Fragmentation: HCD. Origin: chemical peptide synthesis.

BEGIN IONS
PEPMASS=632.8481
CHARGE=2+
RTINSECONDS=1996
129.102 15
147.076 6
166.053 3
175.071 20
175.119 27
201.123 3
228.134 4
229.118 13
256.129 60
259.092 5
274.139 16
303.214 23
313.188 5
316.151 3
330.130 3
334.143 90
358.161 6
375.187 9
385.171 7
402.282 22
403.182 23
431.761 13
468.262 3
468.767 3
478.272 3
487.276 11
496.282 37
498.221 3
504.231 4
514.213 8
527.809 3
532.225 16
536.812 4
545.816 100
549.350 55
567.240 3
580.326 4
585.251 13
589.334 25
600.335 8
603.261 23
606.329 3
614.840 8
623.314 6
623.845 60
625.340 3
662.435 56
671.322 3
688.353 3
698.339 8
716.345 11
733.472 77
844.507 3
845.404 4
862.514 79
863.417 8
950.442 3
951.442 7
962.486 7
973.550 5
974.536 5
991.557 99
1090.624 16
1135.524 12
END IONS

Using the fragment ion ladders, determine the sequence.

The 2+ precursor ion, m/z 632.8481, has neutral mass 1263.682 Da.

Reading from the C-terminal end, the y series starts at water plus a proton (19.018):
y1 175.119: +156.101 = R
y2 303.214: +128.095 = K
y3 402.282: +99.068 = V
y4 549.350: +147.068 = F
y5 662.435: +113.085 = L/I
y6 733.472: +71.037 = A
y7 862.514: +129.042 = E
y8 991.557: +129.043 = E
y9 1090.624: +99.067 = V
Difference between MH+ and the last y ion: 174.06 = maybe S + S

From a start of one proton (1.007), the b ions read from the N-terminal end:
b2 175.071: +174.064 = maybe S + S
b3 274.139: +99.068 = V
b4 403.182: +129.043 = E
b5 532.225: +129.043 = E
b6 603.261: +71.036 = A
b7 716.345: +113.084 = L/I
b8 863.417: +147.072 = F
b9 962.486: +99.069 = V
Gap from the last b ion to MH+ - H2O: 284.19 = a gap consistent with K + R

The steps fix [174.064]VEEALFVKR, where a mass stands for residues that they leave open. Read L as L or I.

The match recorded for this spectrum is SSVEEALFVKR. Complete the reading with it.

- SS: calculated 174.064, observed 174.064
The whole peptide comes to 1263.682 Da, against 1263.682 measured.

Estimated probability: 0.99
Ion assignments:
| m/z | ion |
|---|---|
| 147.076 | a2+ |
| 175.071 | b2+ |
| 175.119 | y1+ |
| 201.123 | internal VE-CO |
| 229.118 | internal VE |
| 256.129 | b3-H2O+ |
| 259.092 | internal EE |
| 274.139 | b3+ |
| 303.214 | y2+ |
| 316.151 | internal SVE |
| 330.130 | internal EEA |
| 358.161 | internal VEE |
| 375.187 | a4+ |
| 385.171 | b4-H2O+ |
| 402.282 | y3+ |
| 403.182 | b4+ |
| 431.761 | y7++ |
| 487.276 | y8-H2O++ |
| 496.282 | y8++ |
| 504.231 | a5+ |
| 514.213 | b5-H2O+ |
| 532.225 | b5+ |
| 536.812 | y9-H2O++ |
| 545.816 | y9++ |
| 549.350 | y4+ |
| 580.326 | y10-H2O++ |
| 585.251 | b6-H2O+ |
| 589.334 | y10++ |
| 603.261 | b6+ |
| 623.845 | prec-H2O++ |
| 662.435 | y5+ |
| 688.353 | a7+ |
| 698.339 | b7-H2O+ |
| 716.345 | b7+ |
| 733.472 | y6+ |
| 844.507 | y7-H2O+ |
| 845.404 | b8-H2O+ |
| 862.514 | y7+ |
| 863.417 | b8+ |
| 962.486 | b9+ |
| 973.550 | y8-H2O+ |
| 974.536 | y8-NH3+ |
| 991.557 | y8+ |
| 1090.624 | y9+ |